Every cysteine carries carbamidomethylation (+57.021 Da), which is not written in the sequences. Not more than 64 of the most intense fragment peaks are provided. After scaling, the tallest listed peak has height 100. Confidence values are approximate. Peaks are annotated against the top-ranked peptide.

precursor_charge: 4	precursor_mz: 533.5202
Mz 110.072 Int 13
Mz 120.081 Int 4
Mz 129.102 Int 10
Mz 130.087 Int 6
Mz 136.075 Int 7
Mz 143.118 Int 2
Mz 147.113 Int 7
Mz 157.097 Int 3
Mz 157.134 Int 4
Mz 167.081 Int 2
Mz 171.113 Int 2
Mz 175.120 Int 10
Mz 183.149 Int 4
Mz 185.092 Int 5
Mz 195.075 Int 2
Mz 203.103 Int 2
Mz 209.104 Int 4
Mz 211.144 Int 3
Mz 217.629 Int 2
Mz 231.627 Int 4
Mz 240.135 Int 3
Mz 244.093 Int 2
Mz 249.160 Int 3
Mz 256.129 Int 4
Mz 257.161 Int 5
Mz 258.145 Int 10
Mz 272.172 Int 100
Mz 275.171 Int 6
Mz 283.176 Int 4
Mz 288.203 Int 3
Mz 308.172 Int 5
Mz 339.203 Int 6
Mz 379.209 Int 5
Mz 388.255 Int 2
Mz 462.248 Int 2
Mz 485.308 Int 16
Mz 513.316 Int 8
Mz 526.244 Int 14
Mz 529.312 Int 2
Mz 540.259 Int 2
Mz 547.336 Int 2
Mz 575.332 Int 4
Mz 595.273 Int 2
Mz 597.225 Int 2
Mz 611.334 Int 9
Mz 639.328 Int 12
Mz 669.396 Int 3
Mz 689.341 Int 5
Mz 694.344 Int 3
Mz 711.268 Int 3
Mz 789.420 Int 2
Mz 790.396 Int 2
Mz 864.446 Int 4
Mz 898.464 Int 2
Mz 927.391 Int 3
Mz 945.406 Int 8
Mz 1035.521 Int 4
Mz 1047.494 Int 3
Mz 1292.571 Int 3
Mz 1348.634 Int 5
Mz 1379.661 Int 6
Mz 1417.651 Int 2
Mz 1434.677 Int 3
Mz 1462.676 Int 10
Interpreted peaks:
| m/z | ion |
|---|---|
| 147.113 | y1 +K |
| 275.171 | y2 +Q |
| 388.255 | y3 +L |
| 485.308 | y4 +P |
| 669.396 | y6 +PS |
| 898.464 | y8 +DN |
| 1035.521 | y9 +H |
| 1379.661 | y12 +DQT |
| 171.113 | b2 +VA |
| 308.172 | b3 +H |
| 379.209 | b4 +A |
| 526.244 | b5 +M(ox) |
| 639.328 | b6 +L |
| 1348.634 | b12 |
| 1462.676 | b13 +N |
| 129.102 | y1-H2O |
| 130.087 | y1-NH3 |
| 257.161 | y2-H2O |
| 258.145 | y2-NH3 |
| 462.248 | b5-CH4SO |
| 575.332 | b6-CH4SO |
| 540.259 | b10-NH3++ |
| 143.118 | a2 |
| 611.334 | a6 |
| 1434.677 | a13 |
| 339.203 | internal-PLQ |
| 110.072 | imm(H) |
Suggested sequence: VAHAM(ox)LLDQTHDNPSPLQK (prob. 0.99)
Modifications: oxidation on M5; Elemental formula: C91H147N27O30S; Theoretical neutral mass: 2130.0528 Da; Precursor error: -0.5 ppm; Intensity explained: 42%; Bond coverage: 14 of 18; Measured neutral mass: 2130.052 Da

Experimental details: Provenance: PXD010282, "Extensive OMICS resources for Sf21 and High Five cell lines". The study's record names Spodoptera frugiperda and Trichoplusia ni. Recorded for this sample: strain: Sf21; material: cells; extract: tryptic peptides, high pH reversed-phase prefractionated; method: MaxQuant Andromeda peak list, HCD FTMS. Proteins were proteolysed with trypsin. Peaks come from MaxQuant's processed lists, in which most multiply charged fragments are given as 1+.